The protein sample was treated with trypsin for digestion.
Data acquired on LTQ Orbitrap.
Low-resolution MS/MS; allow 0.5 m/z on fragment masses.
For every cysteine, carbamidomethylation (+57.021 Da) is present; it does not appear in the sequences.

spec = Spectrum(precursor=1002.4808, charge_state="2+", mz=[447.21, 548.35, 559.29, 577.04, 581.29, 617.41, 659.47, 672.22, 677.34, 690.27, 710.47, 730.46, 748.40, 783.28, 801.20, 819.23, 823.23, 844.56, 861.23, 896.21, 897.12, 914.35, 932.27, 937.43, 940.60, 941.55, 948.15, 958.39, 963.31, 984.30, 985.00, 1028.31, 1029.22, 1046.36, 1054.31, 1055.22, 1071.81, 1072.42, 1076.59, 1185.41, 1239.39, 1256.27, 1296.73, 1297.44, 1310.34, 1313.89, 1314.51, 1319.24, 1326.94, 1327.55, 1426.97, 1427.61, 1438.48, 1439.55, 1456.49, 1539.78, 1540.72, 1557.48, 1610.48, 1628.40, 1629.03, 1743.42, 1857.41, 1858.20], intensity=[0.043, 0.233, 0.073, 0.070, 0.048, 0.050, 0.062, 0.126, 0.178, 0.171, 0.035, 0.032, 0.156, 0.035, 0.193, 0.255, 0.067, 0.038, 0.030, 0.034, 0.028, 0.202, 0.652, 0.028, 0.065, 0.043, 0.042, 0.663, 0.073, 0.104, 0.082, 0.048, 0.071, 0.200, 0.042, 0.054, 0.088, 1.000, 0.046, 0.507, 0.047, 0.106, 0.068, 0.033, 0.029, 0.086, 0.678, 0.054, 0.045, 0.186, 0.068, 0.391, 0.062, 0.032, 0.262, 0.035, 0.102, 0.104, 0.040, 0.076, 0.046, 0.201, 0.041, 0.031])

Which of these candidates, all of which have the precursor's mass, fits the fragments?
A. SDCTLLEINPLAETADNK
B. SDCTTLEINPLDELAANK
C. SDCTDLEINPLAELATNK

Choice A (SDCTLLEINPLAETADNK). Per candidate, the matched b and y ions number 23 for A, 5 for B and 3 for C.

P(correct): 99%
Peaks accounted for:
m/z 447.21: y4
m/z 548.35: y5
m/z 677.34: y6
m/z 748.40: y7
m/z 861.23: y8
m/z 958.39: y9
m/z 1072.42: y10
m/z 1185.41: y11
m/z 1314.51: y12
m/z 1427.61: y13
m/z 1540.72: y14
m/z 577.04: b5
m/z 690.27: b6
m/z 819.23: b7
m/z 932.27: b8
m/z 1046.36: b9
m/z 1256.27: b11
m/z 1327.55: b12
m/z 1456.49: b13
m/z 1557.48: b14
m/z 1743.42: b16
m/z 1054.31: y10-H2O
m/z 1297.44: y12-NH3
m/z 559.29: b5-H2O
m/z 672.22: b6-H2O
m/z 801.20: b7-H2O
m/z 914.35: b8-H2O
m/z 1028.31: b9-H2O
m/z 1029.22: b9-NH3
m/z 1239.39: b11-NH3
m/z 1438.48: b13-H2O
m/z 1539.78: b14-H2O